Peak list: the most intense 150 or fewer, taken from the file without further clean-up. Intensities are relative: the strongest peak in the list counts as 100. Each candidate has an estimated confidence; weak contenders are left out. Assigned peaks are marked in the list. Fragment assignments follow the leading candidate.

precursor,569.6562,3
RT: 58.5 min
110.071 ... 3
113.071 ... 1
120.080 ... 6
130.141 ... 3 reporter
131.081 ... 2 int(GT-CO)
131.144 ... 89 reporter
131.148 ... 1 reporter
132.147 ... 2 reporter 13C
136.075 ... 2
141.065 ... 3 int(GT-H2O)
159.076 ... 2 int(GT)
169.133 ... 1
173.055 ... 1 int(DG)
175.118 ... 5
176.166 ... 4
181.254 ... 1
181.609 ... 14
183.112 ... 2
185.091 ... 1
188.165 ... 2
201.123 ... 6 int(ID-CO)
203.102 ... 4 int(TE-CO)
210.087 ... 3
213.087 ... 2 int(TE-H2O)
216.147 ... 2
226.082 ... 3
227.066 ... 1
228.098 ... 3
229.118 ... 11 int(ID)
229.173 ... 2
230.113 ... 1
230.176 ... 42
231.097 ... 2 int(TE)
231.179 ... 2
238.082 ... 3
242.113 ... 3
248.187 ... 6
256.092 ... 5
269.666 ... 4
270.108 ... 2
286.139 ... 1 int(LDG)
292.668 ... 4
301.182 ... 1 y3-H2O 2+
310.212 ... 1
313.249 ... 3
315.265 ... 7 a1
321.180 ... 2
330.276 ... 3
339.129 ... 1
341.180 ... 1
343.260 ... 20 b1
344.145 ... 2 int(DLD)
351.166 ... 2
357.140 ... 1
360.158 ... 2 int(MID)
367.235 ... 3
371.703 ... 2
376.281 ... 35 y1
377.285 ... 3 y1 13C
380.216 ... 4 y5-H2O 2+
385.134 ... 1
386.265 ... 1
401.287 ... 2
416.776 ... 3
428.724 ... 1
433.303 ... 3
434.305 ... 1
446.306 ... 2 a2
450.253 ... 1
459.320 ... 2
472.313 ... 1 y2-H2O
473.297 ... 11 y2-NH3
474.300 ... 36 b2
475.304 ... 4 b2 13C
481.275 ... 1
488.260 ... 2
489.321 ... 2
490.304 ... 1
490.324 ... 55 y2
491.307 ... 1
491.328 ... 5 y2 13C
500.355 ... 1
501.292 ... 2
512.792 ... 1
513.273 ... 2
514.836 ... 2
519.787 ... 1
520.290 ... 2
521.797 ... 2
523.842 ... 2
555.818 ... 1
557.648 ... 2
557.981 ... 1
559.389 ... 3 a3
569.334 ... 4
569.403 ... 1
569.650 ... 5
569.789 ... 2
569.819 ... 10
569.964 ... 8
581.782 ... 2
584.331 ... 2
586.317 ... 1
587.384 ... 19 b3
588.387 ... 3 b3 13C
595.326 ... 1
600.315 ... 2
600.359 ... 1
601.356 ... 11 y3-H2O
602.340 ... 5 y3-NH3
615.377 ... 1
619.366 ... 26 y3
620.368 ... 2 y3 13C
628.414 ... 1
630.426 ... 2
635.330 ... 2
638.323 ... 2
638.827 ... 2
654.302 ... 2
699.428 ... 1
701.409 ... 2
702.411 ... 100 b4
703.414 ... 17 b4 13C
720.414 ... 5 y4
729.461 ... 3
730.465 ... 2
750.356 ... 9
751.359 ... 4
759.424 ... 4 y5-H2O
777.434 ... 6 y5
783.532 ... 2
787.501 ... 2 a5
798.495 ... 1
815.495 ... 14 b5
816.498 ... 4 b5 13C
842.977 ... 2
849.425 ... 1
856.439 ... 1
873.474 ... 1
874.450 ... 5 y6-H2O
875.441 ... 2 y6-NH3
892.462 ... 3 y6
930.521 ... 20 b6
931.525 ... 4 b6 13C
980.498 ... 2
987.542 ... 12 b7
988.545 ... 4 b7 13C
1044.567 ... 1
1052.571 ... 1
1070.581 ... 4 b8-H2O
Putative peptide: (+229.16)-IMIDLDGTENK(+229.16)
Confidence: confident, 99%
Precursor mass error: +8.3 ppm; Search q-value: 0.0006; From protein: Enolase (eno, P0A6Q1); Residues: 93-103; Taxon: Escherichia coli; Precursor neutral mass: 1705.947 Da; Stretches of unproven order: none

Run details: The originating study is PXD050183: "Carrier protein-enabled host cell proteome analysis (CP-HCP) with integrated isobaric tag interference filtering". The sample was prepared from Escherichia coli. The sample: strain: DH5-alpha; material: cell lysate digest; medium: LB broth. Enzyme used for proteolysis: trypsin. Spectra from Orbitrap Fusion, fragmentation method HCD.